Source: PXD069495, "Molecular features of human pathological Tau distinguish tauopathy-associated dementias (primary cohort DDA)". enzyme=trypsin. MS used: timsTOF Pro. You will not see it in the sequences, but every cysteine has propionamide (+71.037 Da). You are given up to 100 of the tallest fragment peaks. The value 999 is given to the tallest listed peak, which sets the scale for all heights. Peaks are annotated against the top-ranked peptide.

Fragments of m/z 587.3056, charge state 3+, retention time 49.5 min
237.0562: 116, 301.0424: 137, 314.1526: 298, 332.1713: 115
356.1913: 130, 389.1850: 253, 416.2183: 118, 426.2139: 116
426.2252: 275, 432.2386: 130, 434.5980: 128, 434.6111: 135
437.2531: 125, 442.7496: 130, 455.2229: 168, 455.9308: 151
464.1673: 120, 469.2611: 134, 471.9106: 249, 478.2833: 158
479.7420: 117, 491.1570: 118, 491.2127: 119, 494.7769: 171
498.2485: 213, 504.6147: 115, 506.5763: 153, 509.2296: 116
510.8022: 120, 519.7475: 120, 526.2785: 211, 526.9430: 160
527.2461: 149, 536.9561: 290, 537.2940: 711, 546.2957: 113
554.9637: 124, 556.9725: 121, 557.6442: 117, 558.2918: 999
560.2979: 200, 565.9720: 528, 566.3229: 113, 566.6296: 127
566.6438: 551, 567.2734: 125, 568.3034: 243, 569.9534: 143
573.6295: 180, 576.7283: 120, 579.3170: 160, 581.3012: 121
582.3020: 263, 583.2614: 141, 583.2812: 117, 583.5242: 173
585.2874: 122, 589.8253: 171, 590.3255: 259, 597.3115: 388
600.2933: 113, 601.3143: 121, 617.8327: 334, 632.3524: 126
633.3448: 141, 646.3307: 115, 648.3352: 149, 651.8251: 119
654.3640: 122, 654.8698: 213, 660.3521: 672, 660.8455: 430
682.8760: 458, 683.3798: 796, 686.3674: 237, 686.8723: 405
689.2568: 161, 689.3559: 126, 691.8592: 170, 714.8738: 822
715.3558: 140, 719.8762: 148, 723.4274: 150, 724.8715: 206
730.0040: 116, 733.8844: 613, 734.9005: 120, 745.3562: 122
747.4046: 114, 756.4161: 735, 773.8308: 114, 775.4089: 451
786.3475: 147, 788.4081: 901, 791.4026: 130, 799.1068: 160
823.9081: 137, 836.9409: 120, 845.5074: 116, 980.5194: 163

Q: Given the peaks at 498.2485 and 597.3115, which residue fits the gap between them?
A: Observed difference: 99.0630. Matching residue: valine (V). Residue mass: 99.0684.

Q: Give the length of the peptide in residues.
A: The peptide is 16 residues long.

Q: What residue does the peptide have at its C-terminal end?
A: Lysine (K)

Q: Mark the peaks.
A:
m/z 498.2485: y(4)
m/z 597.3115: y(5) +V
m/z 617.8327: y(11)^2
m/z 686.3674: y(12)^2 +H
m/z 714.8738: y(13)^2 +G
m/z 788.4081: y(14)^2 +F
m/z 836.9409: y(15)^2 +P
m/z 558.2918: y(15)^3
m/z 389.1850: b(4)
m/z 583.2614: b(6) +HG
m/z 582.3020: b(11)^2
m/z 660.3521: b(13)^2 +VG
m/z 733.8844: b(14)^2 +F
m/z 648.3352: y(6)-64
m/z 747.4046: y(7)-64
m/z 654.3640: y(12)-64^2
m/z 682.8760: y(13)-64^2
m/z 756.4161: y(14)-64^2
m/z 314.1526: b(3)-18
m/z 651.8251: b(13)-17^2
m/z 724.8715: b(14)-18^2
m/z 565.9720: parent-64^3
m/z 581.3012: parent-18^3

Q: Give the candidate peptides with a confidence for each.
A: SPFGHGLRPVDVGFM(+15.99)K - firm